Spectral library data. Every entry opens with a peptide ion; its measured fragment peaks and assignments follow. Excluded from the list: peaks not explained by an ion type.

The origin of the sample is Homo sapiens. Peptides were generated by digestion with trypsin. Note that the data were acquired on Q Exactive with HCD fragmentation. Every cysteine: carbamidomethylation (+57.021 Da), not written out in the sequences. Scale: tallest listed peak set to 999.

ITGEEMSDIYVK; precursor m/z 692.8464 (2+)
102.056  240 <imm E>
129.104  578 <y1-H2O>
130.088  201 <y1-NH3>
136.077  538 <imm Y>
147.115  473 <y1>
187.146  999 <a2>
197.133  110 <b2-H2O>
215.142  598 <b2>
246.184  195 <y2>
254.153  212 <b3-H2O>
288.124  277 <internal TGE>
409.253  282 <y3>
479.217  193 <internal SDIY>
522.336  168 <y4>
637.358  115 <y5>
683.839  106 <precursor-H2O 2+>
724.396  340 <y6>
855.442  424 <y7>
984.481  422 <y8>
1121.497  240 <b10-H2O>
1170.556  830 <y10>
1271.603  384 <y11>
Estimated probability: 0.99